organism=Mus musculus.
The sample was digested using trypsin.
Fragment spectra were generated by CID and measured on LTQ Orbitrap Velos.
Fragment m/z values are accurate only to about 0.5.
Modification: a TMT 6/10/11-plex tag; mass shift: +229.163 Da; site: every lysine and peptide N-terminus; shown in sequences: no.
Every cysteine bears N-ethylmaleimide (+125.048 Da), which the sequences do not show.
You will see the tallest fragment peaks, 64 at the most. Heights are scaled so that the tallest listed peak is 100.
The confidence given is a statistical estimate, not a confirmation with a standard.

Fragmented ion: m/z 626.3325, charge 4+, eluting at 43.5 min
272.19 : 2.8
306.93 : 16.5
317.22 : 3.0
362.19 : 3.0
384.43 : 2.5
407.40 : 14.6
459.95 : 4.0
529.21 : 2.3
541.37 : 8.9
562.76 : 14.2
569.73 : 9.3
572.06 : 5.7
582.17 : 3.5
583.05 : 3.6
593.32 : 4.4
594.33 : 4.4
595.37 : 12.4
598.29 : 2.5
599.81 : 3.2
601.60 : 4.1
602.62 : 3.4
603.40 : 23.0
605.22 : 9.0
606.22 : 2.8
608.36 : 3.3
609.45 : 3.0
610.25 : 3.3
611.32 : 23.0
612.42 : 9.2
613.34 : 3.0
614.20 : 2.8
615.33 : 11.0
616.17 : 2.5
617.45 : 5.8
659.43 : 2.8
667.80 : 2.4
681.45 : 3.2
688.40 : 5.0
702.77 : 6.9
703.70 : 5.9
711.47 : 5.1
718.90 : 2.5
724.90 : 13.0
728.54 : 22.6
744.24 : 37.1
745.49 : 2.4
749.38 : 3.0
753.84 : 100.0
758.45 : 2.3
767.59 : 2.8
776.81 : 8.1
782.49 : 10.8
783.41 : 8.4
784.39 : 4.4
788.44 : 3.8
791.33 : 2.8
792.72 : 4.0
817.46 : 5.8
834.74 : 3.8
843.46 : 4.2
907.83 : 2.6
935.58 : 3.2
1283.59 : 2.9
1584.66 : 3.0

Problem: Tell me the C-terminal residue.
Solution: Arginine (R)

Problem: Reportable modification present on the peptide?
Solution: No modification to report.

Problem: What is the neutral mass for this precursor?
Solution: Taking the proton mass 1.00728 off the m/z and then multiplying by 4 gives 2501.301 Da.

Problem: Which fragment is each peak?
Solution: y3^2 (317.22), b3 (541.37), y11^3 (562.76), y3-H2O (615.33), y3-H2O 13C (616.17), y8^2 (667.80), b4 (688.40), y9^2 (711.47), y15^3 (724.90), y4-NH3 (745.49), b15^3 (776.81), b5 (817.46), y11^2 (843.46), b13^2 (935.58), b9 (1283.59)

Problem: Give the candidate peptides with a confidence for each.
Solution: TPLFETYSDWDRETKR
Reliability: almost certain, 99%

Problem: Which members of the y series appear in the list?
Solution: y3, y8, y9, y11 and y15.

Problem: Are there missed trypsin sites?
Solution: Yes, 2: after R12 and K15.